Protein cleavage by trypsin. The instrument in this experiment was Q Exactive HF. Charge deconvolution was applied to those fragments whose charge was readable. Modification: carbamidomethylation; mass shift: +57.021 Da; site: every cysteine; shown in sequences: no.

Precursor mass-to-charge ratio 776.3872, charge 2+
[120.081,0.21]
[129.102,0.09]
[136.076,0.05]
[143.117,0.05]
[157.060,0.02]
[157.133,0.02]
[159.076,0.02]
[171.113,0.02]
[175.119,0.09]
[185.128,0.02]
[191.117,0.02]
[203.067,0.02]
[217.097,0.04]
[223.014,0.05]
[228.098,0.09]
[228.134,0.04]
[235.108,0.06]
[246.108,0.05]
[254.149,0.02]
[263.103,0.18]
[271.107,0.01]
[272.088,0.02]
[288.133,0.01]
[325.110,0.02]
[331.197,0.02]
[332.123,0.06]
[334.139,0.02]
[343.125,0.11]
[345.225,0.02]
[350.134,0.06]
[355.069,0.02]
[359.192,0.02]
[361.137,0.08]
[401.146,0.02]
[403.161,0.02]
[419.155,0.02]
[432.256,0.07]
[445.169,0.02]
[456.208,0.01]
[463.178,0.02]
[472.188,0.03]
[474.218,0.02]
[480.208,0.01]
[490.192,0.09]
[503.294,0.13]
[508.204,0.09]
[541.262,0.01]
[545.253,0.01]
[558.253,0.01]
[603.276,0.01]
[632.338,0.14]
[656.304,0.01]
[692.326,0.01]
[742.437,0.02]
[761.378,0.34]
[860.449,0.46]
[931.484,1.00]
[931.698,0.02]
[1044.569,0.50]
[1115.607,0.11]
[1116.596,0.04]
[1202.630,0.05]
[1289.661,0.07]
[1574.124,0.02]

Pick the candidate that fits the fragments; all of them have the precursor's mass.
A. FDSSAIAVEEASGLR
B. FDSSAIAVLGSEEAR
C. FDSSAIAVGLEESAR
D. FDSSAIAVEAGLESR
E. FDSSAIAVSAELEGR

Result: A, FDSSAIAVEEASGLR. Ion types: b and y; matched: 16 for A, 12 for B, 12 for C, 13 for D and 12 for E.

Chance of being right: 99%
Assigned peaks: {"immonium F": 120.081, "int. AV-CO": 143.117, "int. AI-CO": 157.133, "int. SA": 159.076, "int. AV": 171.113, "y1": 175.119, "int. AI": 185.128, "int. DS": 203.067, "int. SSA-H2O": 228.098, "a2": 235.108, "int. SSA": 246.108, "b2": 263.103, "b3-H2O": 332.123, "y3": 345.225, "b3": 350.134, "int. SSAI": 359.192, "int. DSSA": 361.137, "b4-H2O": 419.155, "y4": 432.256, "a5": 480.208, "b5-H2O": 490.192, "y5": 503.294, "b5": 508.204, "b6-H2O": 603.276, "y6": 632.338, "b7": 692.326, "y7": 761.378, "y8": 860.449, "y9": 931.484, "y10": 1044.569, "y11": 1115.607, "y12": 1202.630, "y13": 1289.661}